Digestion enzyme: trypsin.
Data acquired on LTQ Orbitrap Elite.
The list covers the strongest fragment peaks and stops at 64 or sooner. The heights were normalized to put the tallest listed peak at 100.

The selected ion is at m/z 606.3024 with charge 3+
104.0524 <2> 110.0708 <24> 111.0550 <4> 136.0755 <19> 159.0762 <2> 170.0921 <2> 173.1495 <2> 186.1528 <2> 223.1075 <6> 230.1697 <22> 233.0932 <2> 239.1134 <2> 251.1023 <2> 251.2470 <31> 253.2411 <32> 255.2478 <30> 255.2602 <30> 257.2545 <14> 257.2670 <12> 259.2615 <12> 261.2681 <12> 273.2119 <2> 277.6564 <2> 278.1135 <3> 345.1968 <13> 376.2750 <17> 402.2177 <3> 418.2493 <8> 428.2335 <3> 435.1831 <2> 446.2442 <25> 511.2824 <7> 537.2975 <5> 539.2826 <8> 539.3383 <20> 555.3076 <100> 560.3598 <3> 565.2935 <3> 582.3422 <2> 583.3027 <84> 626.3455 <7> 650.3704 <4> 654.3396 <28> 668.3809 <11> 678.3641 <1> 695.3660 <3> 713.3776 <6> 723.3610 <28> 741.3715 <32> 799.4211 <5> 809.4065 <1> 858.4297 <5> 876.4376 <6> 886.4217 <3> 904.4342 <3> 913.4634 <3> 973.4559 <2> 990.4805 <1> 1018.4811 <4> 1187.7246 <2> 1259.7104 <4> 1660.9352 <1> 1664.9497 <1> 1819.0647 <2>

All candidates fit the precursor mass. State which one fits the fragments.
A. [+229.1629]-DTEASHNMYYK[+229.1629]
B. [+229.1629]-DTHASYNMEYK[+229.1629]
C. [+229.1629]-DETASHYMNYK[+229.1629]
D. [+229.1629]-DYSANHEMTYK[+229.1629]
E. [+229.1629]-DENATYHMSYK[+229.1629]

Pick B, [+229.1629]-DTHASYNMEYK[+229.1629]. Matched b and y ions: 4 for A, 12 for B, 3 for C, 3 for D and 3 for E.

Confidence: 99%
Matched peaks:
imm M	104.0524
imm H	110.0708
imm Y	136.0755
internal AS	159.0762
internal SY-CO	223.1075
cleaved tag	230.1697
internal SY-H2O	233.0932
internal TH	239.1134
internal SY	251.1023
internal YN	278.1135
b1	345.1968
y1	376.2750
a2	418.2493
b2-H2O	428.2335
b2	446.2442
y2	539.3383
a3	555.3076
b3-H2O	565.2935
b3	583.3027
a4	626.3455
y3-H2O	650.3704
b4	654.3396
y3	668.3809
a5	713.3776
b5-H2O	723.3610
b5	741.3715
y4	799.4211
a6	876.4376
b6-H2O	886.4217
b6	904.4342
y5	913.4634
a7	990.4805
b7	1018.4811